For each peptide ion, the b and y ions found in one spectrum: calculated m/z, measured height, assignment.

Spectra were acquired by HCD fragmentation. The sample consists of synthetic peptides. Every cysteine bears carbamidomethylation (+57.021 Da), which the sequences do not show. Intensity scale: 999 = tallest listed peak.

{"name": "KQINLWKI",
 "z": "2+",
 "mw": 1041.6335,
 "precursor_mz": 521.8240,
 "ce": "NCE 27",
 "MZ": [783.451,260.197,597.372,914.546,786.487,132.102,911.546,370.245,446.276,673.403,257.161,484.288,559.360],
 "intensity": [999,524,301,286,270,238,174,127,127,127,63,48,48],
 "label": ["b6","y2","b5","y7","y6","y1","b7","b3","y3","y5","b2","b4","y4"]}

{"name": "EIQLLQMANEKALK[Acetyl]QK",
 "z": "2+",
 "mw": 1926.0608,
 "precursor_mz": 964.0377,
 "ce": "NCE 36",
 "MZ": [371.193,629.398,445.277,1202.656,484.277,1071.616,558.361,757.493,1443.799,1330.715,243.134,147.113,1000.579],
 "intensity": [999,350,330,320,260,210,190,190,190,170,160,80,80],
 "label": ["b3","y5","y3","y10","b4","y9","y4","y6","y12","y11","b2","y1","y8"]}

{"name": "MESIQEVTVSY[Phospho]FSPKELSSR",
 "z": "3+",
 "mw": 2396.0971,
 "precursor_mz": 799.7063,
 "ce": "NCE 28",
 "MZ": [790.871,904.927,840.406,1069.014,690.813,261.090,968.956,348.122,816.457,740.348,1380.620,903.489,1050.558,1025.498,1133.536,1293.588,1580.736,462.267,718.308,1479.688,461.206,647.297,175.119,589.265,591.310,262.151],
 "intensity": [999,539,509,460,400,380,330,280,280,240,230,160,130,100,100,90,70,50,50,50,40,40,30,30,30,20],
 "label": ["y13^2+","y15^2+","y14^2+","y18^2+","y11^2+","b2","y16^2+","b3","y7","y12^2+","y11","y8","y9","y17^2+","y19^2+","y10","y13","y4","b6","y12","b4","y10^2+","y1","b5","y5","y2"]}

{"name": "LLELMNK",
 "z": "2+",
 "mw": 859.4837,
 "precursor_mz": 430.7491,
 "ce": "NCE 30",
 "MZ": [261.156,392.196,227.175,356.218,147.113,505.280,634.323,747.407,469.302,714.385],
 "intensity": [999,699,529,340,270,130,100,80,70,30],
 "label": ["y2","y3","b2","b3","y1","y4","y5","y6","b4","b6"]}

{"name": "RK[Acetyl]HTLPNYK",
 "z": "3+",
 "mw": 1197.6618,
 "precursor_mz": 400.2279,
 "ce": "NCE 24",
 "MZ": [521.272,283.164,464.273,232.640,678.405,445.254,339.706,565.320,634.356,261.140,310.176,735.404,147.113,424.219,526.785,327.214,388.232,889.500],
 "intensity": [999,460,240,220,220,170,150,150,140,120,120,100,80,70,50,40,30,30],
 "label": ["y4","b4^2+","b3","b3^2+","b5","b7^2+","b5^2+","b4","y5","y4^2+","y2","y6","y1","y3","b8^2+","b2","b6^2+","b7"]}